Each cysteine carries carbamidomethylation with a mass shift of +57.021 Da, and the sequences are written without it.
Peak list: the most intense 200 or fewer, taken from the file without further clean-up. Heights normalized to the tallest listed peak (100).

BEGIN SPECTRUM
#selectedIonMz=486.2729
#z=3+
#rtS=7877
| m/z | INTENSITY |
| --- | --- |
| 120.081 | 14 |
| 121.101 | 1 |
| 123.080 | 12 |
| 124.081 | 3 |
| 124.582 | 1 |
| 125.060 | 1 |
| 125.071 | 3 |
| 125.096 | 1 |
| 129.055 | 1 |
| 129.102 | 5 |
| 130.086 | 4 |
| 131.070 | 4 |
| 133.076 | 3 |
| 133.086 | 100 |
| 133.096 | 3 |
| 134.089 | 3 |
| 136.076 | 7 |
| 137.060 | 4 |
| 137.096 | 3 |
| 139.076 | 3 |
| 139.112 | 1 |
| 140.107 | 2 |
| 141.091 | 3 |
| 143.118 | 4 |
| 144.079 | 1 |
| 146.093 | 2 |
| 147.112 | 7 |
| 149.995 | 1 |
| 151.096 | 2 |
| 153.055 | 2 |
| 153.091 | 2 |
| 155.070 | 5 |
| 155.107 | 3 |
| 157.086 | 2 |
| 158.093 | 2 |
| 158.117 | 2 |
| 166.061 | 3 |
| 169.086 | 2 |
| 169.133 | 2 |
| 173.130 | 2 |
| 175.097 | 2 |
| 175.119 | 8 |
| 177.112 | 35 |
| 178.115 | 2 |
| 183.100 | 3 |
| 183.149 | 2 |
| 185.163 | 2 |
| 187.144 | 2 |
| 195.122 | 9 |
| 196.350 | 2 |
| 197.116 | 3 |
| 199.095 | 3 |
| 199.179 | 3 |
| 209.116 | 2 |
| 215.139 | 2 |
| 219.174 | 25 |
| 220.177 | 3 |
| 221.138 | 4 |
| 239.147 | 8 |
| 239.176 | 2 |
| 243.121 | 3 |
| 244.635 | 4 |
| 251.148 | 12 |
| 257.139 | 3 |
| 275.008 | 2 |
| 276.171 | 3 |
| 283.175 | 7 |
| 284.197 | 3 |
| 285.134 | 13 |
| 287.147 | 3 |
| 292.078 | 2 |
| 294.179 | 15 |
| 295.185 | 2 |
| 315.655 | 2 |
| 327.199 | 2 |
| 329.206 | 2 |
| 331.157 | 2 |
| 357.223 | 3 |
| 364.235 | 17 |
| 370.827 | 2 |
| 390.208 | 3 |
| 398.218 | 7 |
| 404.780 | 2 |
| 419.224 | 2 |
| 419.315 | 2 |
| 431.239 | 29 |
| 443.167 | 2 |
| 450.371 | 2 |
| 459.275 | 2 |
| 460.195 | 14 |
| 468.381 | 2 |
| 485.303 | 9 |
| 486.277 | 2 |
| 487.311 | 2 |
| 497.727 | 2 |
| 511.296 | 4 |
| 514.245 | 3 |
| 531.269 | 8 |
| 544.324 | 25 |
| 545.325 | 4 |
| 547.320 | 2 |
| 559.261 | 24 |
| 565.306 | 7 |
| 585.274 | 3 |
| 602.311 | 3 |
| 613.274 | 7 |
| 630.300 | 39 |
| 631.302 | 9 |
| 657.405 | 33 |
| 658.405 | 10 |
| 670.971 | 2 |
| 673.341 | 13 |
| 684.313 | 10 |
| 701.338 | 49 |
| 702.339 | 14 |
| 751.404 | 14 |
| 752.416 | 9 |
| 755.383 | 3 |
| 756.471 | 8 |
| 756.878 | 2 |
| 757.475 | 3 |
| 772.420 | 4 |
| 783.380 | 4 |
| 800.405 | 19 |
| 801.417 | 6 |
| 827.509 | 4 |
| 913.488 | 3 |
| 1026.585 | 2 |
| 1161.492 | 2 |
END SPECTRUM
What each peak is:
- y1+ +K, 147.112
- y2+ +F, 294.179
- y3+ +H, 431.239
- y4+ +L, 544.324
- y5+ +L, 657.405
- y5++, 329.206
- y6+ +V, 756.471
- y7+ +A, 827.509
- b2+ +(carb)-MR, 331.157
- b3+ +E, 460.195
- b4+ +V, 559.261
- b5+ +A, 630.300
- b5++, 315.655
- b6+ +A, 701.338
- b7+ +V, 800.405
- b8+ +L, 913.488
- y1-H2O+, 129.102
- y1-NH3+, 130.086
- y2-H2O+, 276.171
- b3-NH3+, 443.167
- b5-NH3+, 613.274
- b6-NH3+, 684.313
- b7-NH3+, 783.380
- a4+, 531.269
- a6+, 673.341
- int. LH, 251.148
- int. HF-CO, 257.139
- int. AVL, 284.197
- int. HF, 285.134
- int. LLH, 364.235
- int. LHF, 398.218
- immonium F, 120.081
- y2+ M+1, 295.185
- y4+ M+1, 545.325
- b5+ M+1, 631.302
- y5+ M+1, 658.405
- b6+ M+1, 702.339
- y6+ M+1, 757.475
Leading candidate: (carb)-MREVAAVLLHFK
Match confidence: almost certain, 99%
Mass error: -3.5 ppm
Matched intensity: 50%
Bond coverage: 10 of 11
Taxon: Homo sapiens
Stretches of unproven order: M1-R2

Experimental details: The sample is from Homo sapiens. Recorded for this sample: run type: fraction series; strain: HEK293; material: cells; dose: 1 mg peptide; fraction: 06. Peptides were produced with trypsin as the protease. Fragmentation: HCD.